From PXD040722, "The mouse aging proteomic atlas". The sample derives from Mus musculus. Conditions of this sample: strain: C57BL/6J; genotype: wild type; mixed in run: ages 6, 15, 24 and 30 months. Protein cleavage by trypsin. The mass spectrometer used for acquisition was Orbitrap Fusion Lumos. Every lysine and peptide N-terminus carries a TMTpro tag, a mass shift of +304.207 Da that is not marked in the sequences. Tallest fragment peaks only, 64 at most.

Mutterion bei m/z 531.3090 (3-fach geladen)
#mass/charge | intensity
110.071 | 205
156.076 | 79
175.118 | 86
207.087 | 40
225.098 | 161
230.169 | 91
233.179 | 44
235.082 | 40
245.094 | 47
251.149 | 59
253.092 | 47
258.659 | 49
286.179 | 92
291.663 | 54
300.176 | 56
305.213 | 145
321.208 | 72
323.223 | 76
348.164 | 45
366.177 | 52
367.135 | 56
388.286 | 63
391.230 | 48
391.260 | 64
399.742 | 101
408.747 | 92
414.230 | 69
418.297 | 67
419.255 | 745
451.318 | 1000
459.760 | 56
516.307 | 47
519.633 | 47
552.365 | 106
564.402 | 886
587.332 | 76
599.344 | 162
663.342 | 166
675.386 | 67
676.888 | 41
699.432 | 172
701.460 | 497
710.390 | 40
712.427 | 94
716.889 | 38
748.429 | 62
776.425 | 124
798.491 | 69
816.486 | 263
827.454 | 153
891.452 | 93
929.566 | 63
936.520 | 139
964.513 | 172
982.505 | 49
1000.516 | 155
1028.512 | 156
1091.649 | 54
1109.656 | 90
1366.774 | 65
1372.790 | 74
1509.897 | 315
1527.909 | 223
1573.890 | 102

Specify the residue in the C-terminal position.
Lysine [K].

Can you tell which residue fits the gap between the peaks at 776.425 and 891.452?
The match is asparagine (N) with deamidation: gap 115.027, residue mass 115.027.

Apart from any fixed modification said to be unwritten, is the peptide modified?
Yes, it has oxidation on M3 and deamidation on N5.

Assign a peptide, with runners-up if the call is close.
- NPM[Oxidation]LN[Deamidated]HLK	98%

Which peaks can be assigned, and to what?
y1 = 451.318 | y2 = 564.402 | y3 = 701.460 | y4 = 816.486 | y4²⁺ = 408.747 | y5 = 929.566 | y7²⁺ = 587.332 | b1 = 419.255 | b2 = 516.307 | b3 = 663.342 | b4 = 776.425 | b5 = 891.452 | b6 = 1028.512 | y7-CH4SO = 1109.656 | b3-CH4SO = 599.344 | b4-CH4SO = 712.427 | b5-CH4SO = 827.454 | b6-CH4SO = 964.513 | a1 = 391.260 | a4 = 748.429 | a6 = 1000.516 | int. N[Deamidated]H-CO = 225.098 | int. PM[Oxidation] = 245.094 | int. HL = 251.149 | int. N[Deamidated]H = 253.092 | int. LN[Deamidated]H = 366.177 | Imm-H = 110.071 | whole tag = 305.213